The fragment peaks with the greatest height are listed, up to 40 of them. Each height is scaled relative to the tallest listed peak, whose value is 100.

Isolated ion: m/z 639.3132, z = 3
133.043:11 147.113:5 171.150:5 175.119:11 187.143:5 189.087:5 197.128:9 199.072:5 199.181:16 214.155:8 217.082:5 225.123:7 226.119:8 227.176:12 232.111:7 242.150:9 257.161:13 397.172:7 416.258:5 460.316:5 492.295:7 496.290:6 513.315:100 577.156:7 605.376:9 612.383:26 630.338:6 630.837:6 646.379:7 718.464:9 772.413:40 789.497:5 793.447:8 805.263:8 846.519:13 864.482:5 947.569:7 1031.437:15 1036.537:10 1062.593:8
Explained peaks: y1 +R (175.119) | y3 +QL (416.258) | y4 +P (513.315) | y4^2 (257.161) | y5 +V (612.383) | y6 +C[Carbamidomethyl] (772.413) | b2 +II (227.176) | b9 (1031.437) | y4-NH3 (496.290) | a2 (199.181) | int VP (197.128) | int QL-CO (214.155) | int PQ (226.119) | int QL (242.150) | Imm-C(cam) (133.043)
Possible peptides:
- IILDC[Carbamidomethyl]GEDDLC[Carbamidomethyl]VPQLR (90%)
Modified residues: carbamidomethylation on C5 and carbamidomethylation on C11
Chemical formula: C80H134N22O28S2
Monoisotopic mass: 1914.9179 Da
Measured neutral mass: 1914.918 Da

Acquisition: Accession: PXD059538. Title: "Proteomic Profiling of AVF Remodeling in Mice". Biological source: Mus musculus. The study examines early vascular remodeling after arteriovenous fistula (AVF) creation in mice. Inferior vena cava tissue was collected at postoperative day 7 from AVF and sham-operated male mice and profiled by proteomics to find differentially expressed proteins and pathways. The sample: material: inferior vena cava tissue; time: postoperative day 7. Protein digestion was performed with trypsin. MS/MS acquired on Q Exactive HF.